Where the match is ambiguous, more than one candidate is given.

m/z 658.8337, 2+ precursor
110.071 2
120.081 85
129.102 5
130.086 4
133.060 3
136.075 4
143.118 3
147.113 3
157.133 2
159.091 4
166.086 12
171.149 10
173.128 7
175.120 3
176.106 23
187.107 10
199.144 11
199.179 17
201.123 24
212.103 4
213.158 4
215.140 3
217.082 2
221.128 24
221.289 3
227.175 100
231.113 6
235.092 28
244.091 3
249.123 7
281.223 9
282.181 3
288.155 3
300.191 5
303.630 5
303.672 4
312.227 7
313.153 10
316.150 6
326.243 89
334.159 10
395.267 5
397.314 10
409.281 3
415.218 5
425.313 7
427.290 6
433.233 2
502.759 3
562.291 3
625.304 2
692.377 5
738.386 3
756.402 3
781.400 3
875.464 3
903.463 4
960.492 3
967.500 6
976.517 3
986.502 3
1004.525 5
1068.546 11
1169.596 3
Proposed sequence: FTTK(cm)RPNTFF, probability 75%
Matched peaks: 166.086 [y1] | 313.153 [y2] | 625.304 [y5] | 781.400 [y6] | 967.500 [y7] | 1068.546 [y8] | 1169.596 [y9] | 249.123 [b2] | 692.377 [b5] | 903.463 [b7] | 1004.525 [b8] | 502.759 [b8^2+] | 231.113 [b2-H2O] | 986.502 [b8-H2O] | 221.128 [a2] | 976.517 [a8] | 120.081 [imm F]

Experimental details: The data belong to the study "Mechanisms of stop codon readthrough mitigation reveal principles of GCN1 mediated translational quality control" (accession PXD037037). Organisms in this study: Caenorhabditis elegans and Homo sapiens. Proteolysis: trypsin. MS instrument: Q Exactive HF | fragmentation: HCD.